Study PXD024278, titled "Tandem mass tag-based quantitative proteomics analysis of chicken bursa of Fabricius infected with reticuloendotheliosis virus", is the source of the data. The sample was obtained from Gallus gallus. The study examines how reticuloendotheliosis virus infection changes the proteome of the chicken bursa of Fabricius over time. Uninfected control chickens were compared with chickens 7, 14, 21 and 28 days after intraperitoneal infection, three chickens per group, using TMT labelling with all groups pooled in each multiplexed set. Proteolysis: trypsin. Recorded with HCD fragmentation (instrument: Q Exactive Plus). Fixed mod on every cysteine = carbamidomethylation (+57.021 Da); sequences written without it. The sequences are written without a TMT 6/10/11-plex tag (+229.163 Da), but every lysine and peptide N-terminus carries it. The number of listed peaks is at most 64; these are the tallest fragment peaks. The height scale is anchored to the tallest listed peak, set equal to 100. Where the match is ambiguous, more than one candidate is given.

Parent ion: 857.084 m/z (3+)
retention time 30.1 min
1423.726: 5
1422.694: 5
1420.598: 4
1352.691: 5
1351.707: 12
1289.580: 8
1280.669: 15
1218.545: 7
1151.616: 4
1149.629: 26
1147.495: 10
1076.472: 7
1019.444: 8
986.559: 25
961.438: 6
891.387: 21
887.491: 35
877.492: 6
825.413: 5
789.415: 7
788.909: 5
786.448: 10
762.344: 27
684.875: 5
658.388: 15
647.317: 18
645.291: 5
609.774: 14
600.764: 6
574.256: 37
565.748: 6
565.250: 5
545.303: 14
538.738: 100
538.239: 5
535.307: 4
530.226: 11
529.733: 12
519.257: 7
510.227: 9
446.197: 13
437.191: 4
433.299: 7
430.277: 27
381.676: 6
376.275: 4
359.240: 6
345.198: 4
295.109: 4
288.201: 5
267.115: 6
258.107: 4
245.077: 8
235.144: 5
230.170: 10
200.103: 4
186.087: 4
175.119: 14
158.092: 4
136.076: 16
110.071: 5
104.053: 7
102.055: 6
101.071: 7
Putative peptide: DSSQDEQGAAAMYVTQLDAALR (99%)
Theoretical neutral mass: 2568.2329 Da | Bonds covered: 20 of 21 | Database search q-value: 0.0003 | Protein's organism: Gallus gallus | Observed mass: 2568.230 Da | Stretches of unproven order: none
Fragment assignments: 101.071 = Q immonium; 102.055 = E immonium; 104.053 = M immonium; 136.076 = Y immonium; 158.092 = y1-NH3; 175.119 = y1; 186.087 = QG internal; 200.103 = GAA internal; 230.170 = cleaved tag; 245.077 = DE internal; 258.107 = EQ internal; 267.115 = MY-CO internal; 288.201 = y2; 295.109 = MY internal; 345.198 = b1; 359.240 = y3; 430.277 = y4; 519.257 = b3; 545.303 = y5; 647.317 = b4; 658.388 = y6; 762.344 = b5; 786.448 = y7; 887.491 = y8; 891.387 = b6; 986.559 = y9; 1019.444 = b7; 1076.472 = b8; 1147.495 = b9; 1149.629 = y10; 1218.545 = b10; 1280.669 = y11; 1289.580 = b11; 1351.707 = y12; 1420.598 = b12